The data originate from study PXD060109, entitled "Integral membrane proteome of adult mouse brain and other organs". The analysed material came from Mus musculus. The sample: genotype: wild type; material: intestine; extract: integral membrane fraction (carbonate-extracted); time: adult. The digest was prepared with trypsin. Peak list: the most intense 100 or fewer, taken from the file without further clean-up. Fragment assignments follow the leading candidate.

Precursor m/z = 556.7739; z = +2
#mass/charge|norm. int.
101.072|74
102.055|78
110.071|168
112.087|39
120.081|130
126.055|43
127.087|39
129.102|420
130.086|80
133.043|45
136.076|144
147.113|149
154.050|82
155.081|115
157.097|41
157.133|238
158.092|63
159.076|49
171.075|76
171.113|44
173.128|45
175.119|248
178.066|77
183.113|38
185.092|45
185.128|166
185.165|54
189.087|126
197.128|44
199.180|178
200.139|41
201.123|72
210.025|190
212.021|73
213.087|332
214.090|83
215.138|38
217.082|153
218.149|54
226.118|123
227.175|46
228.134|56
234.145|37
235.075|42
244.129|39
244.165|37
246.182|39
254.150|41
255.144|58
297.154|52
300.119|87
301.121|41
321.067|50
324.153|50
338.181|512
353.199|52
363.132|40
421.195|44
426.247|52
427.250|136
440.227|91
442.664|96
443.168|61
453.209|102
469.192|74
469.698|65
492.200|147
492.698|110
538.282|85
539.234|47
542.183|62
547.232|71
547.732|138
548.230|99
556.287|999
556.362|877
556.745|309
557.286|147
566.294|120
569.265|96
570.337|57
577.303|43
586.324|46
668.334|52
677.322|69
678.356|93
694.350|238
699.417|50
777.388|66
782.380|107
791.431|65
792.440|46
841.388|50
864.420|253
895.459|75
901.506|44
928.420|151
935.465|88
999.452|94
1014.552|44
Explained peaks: 175.119 y1 +R; 338.181 y2 +Y; 453.209 y3 +D; 566.294 y4 +L; 694.350 y5 +Q; 841.388 y6 +M[Oxidation]; 421.195 y6^2; 928.420 y7 +S; 999.452 y8 +A; 185.128 b2 +LA; 158.092 y1-NH3; 677.322 y5-NH3; 777.388 y6-CH4SO; 864.420 y7-CH4SO; 935.465 y8-CH4SO; 254.150 b3-H2O; 157.133 a2; 244.165 a3; 363.132 SM[Oxidation]Q internal; 101.072 Imm-Q; 112.087 Imm-R-NH3; 136.076 Imm-Y
Assignment: LASM[Oxidation]QLDYR
P(correct): 99%
Modified residues: oxidation on M4
Formula: C47H77N13O16S
Calculated mass: 1111.5332 Da
Explained intensity: 25%
Cleavages seen: 8 of 8
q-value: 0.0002
Order not fixed by the main ion series: none